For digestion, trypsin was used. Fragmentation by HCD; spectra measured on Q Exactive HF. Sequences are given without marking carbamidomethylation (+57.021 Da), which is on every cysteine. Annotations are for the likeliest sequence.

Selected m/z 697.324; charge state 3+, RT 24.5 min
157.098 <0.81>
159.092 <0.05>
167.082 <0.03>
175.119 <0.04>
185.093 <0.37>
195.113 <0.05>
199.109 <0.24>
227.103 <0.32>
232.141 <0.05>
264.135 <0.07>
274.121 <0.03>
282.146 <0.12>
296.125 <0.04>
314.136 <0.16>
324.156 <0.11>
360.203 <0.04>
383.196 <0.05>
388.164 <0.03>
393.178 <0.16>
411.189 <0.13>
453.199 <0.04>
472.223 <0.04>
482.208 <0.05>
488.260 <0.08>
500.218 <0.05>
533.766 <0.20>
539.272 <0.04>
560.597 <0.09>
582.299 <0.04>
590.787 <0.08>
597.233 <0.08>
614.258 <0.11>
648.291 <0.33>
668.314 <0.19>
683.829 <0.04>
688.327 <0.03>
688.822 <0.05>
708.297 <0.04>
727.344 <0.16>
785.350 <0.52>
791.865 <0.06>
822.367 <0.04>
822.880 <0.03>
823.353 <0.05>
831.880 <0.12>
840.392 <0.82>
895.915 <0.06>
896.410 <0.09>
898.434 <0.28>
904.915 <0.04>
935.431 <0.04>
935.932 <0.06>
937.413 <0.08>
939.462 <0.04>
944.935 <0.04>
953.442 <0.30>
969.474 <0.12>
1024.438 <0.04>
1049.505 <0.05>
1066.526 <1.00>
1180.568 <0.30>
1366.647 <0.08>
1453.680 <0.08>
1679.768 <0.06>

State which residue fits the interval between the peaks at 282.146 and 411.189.
Gap: 129.043 | Match: glutamate (E) | Residue mass: 129.043

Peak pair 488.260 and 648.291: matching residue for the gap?
A difference of 160.031 is observed; it matches cysteine (C) with carbamidomethylation, residue mass 160.031.

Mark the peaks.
{"175.119": "y1 +R", "232.141": "y2 +G", "360.203": "y3 +Q", "488.260": "y4 +Q", "648.291": "y5 +C", "785.350": "y6 +H", "393.178": "y6 2+", "898.434": "y7 +L", "969.474": "y8 +A", "1066.526": "y9 +P", "533.766": "y9 2+", "1180.568": "y10 +N", "590.787": "y10 2+", "1366.647": "y11 +W", "683.829": "y11 2+", "1453.680": "y12 +S", "727.344": "y12 2+", "791.865": "y13 2+ +E", "1679.768": "y14 +P", "840.392": "y14 2+", "904.915": "y15 2+ +E", "953.442": "y16 2+ +P", "668.314": "y17 3+ +P", "185.093": "b2 +SP", "282.146": "b3 +P", "411.189": "b4 +E", "1024.438": "b9", "1049.505": "y9-NH3", "831.880": "y14-NH3 2+", "895.915": "y15-H2O 2+", "944.935": "y16-NH3 2+", "167.082": "b2-H2O", "264.135": "b3-H2O", "157.098": "a2", "383.196": "a4", "195.113": "internal PP", "199.109": "internal PE-CO", "227.103": "internal PE", "274.121": "internal SW", "296.125": "internal PES-H2O", "314.136": "internal PES", "324.156": "internal PPE", "388.164": "internal SWN", "453.199": "internal PEPE", "500.218": "internal PESW", "614.258": "internal PESWN", "159.092": "W immonium", "896.410": "y15-H2O 2+ 13C"}

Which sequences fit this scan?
{"SPPEPESWNPALHCQQGR": 0.99}